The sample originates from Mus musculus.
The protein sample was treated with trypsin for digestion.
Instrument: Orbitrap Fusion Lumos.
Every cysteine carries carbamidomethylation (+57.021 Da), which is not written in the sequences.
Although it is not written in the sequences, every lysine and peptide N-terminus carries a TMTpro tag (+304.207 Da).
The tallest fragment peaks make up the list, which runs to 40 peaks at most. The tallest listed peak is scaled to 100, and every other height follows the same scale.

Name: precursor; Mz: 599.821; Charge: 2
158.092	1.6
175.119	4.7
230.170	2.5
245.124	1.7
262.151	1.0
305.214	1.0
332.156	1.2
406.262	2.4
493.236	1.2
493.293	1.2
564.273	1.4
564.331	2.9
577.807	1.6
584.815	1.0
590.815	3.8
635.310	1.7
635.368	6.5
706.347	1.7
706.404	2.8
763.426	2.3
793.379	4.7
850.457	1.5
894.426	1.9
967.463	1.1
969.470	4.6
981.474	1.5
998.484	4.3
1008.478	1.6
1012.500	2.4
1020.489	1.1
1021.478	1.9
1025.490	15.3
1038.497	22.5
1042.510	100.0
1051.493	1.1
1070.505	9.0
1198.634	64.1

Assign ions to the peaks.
[(175.119, "y1 +R"), (262.151, "y2 +S"), (493.236, "y5 +GSS"), (564.273, "y6 +A"), (635.310, "y7 +A"), (706.347, "y8 +A"), (793.379, "y9 +S"), (406.262, "b1 +T"), (493.293, "b2 +S"), (564.331, "b3 +A"), (635.368, "b4 +A"), (706.404, "b5 +A"), (763.426, "b6 +G"), (850.457, "b7 +S"), (158.092, "y1-17"), (245.124, "y2-17"), (332.156, "y3-17"), (590.815, "prec-18^2"), (1198.634, "prec"), (305.214, "cleaved tag")]

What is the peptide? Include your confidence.
TSAAAGSSSR - 99%

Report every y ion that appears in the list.
y1, y2, y5, y6, y7, y8 and y9.

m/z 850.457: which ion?
The peak at m/z 850.457 comes from b7, that is, the first 7 residues (TSAAAGS), charge 1+.

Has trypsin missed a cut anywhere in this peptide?
Missed cleavages: none.

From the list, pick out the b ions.
b1, b2, b3, b4, b5, b6 and b7.